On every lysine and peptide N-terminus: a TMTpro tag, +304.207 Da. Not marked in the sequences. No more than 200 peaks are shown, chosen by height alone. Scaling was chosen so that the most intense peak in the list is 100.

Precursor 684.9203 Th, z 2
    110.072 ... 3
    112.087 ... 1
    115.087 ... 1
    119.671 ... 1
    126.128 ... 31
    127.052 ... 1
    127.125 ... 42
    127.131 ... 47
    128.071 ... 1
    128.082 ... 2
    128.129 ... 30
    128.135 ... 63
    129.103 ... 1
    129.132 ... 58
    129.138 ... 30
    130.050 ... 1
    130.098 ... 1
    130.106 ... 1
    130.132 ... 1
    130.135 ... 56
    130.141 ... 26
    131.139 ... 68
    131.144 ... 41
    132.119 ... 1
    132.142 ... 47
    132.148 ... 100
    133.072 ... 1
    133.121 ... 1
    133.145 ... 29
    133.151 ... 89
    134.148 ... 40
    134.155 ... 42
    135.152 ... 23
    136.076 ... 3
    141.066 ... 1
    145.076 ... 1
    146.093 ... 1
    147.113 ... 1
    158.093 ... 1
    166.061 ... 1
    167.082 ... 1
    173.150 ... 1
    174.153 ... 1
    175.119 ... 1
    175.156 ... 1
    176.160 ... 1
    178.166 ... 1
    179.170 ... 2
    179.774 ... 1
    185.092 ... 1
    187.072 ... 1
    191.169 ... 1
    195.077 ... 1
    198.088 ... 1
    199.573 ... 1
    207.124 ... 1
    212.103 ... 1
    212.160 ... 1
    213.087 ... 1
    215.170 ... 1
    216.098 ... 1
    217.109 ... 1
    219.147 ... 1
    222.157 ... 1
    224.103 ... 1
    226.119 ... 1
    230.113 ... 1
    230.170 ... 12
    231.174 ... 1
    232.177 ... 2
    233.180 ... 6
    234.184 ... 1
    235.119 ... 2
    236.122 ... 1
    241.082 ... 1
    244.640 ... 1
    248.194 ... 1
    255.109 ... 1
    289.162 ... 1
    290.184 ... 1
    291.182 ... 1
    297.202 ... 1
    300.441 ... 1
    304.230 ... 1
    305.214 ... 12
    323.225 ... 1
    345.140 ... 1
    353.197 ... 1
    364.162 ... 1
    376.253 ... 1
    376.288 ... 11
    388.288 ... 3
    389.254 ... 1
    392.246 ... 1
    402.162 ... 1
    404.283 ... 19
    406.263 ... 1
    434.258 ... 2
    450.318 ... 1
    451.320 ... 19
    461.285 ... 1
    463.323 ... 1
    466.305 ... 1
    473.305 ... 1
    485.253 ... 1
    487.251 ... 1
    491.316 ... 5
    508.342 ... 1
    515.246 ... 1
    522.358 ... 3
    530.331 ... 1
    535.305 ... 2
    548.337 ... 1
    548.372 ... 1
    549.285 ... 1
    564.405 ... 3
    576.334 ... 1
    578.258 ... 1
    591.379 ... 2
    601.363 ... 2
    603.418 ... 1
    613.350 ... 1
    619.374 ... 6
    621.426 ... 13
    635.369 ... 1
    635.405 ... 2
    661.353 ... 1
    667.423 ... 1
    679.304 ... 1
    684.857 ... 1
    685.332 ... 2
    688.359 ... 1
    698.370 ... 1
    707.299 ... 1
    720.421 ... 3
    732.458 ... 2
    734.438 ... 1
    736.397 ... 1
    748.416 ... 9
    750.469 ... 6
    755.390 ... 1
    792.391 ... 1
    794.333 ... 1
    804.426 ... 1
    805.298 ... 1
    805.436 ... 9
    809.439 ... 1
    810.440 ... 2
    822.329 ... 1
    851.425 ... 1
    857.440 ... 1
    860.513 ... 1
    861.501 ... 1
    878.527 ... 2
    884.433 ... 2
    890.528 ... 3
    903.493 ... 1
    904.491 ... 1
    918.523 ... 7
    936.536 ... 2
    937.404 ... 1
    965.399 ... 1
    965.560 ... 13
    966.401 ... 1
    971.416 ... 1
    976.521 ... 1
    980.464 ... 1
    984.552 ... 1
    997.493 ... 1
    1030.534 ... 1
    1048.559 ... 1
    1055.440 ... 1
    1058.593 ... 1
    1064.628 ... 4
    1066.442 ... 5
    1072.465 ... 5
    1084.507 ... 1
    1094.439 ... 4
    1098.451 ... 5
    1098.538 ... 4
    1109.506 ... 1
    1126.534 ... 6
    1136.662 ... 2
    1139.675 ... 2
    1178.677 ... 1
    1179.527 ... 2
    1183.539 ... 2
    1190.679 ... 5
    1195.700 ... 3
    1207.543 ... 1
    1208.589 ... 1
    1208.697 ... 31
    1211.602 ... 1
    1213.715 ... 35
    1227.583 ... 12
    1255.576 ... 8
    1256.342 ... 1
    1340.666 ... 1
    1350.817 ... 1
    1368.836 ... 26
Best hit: VSQEGLK, probability 99%
Modifications: only the fixed ones; Monoisotopic mass: 1367.8270 Da; Precursor mass error: -0.7 ppm; Intensity explained: 80%; Protein match: Apolipoprotein B-100 (APOB, P04114); Protein positions: 1731-1737; Species: Homo sapiens; Measured neutral mass: 1367.826 Da; Order taken from the database: none
Marked peaks:
126.128  reporter ion
127.125  reporter ion
127.131  reporter ion
128.129  reporter ion
128.135  reporter ion
129.132  reporter ion
129.138  reporter ion
130.132  reporter ion
130.135  reporter ion
130.141  reporter ion
131.139  reporter ion
131.144  reporter ion
132.142  reporter ion
132.148  reporter ion
133.145  reporter ion
133.151  reporter ion
134.148  reporter ion
134.155  reporter ion
135.152  reporter ion
305.214  whole tag
345.140  int(SQE)
376.288  a1
402.162  int(SQEG)
404.283  b1
451.320  y1
463.323  a2
473.305  b2-H2O
491.316  b2
564.405  y2
591.379  a3
601.363  b3-H2O
603.418  y3-H2O
619.374  b3
621.426  y3
720.421  a4
732.458  y4-H2O
748.416  b4
750.469  y4
805.436  b5
860.513  y5-H2O
861.501  y5-NH3
878.527  y5
890.528  a6
918.523  b6
965.560  y6
1368.836  precursor

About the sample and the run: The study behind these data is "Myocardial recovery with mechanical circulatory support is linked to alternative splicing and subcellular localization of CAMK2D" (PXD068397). Material from Homo sapiens was analysed. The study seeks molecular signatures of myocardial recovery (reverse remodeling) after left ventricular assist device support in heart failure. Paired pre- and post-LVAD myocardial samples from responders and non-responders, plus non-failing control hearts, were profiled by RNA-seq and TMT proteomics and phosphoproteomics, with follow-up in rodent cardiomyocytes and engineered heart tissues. Peptides were produced with trypsin as the protease. These spectra were measured on Q Exactive HF-X. Where isotope peaks gave a fragment's charge, it was converted to its singly charged m/z.